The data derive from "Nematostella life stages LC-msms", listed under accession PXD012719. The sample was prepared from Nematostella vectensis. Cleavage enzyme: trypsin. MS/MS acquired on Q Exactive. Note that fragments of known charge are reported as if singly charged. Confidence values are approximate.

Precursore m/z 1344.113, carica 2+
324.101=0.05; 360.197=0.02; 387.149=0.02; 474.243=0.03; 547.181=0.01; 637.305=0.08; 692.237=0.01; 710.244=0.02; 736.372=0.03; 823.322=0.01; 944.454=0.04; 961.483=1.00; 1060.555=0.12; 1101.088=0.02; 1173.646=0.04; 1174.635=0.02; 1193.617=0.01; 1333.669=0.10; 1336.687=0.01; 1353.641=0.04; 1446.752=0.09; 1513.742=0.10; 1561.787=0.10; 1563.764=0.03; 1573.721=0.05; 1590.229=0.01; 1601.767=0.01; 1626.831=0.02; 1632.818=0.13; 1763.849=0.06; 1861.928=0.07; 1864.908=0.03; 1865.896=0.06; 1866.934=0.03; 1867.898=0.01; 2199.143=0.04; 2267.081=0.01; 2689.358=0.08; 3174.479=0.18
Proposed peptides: {"YC(+57.02)VGDDITMADLC(+57.02)LVPQVYNANR": "99%"}
Chemical formula: C114H179N31O38S3
Monoisotopic mass: 2686.2189 Da
Intensity explained: 73%
Cleavages seen: 15 of 22
Protein match: Uncharacterized protein (NEMVEDRAFT_v1g186779, A7S7Y8)
Location: 152-174
Peak assignments: b2 = 324.101, y3 = 360.197, int(VGDD) = 387.149, y4 = 474.243, y5 = 637.305, b6-H2O = 692.237, b6 = 710.244, y6 = 736.372, b7 = 823.322, y8-NH3 = 944.454, y8 = 961.483, y9 = 1060.555, y10 = 1173.646, y11 = 1333.669, y12 = 1446.752, y13 = 1561.787, y14 = 1632.818, y15 = 1763.849, y16 = 1864.908, y16 isotope = 1865.896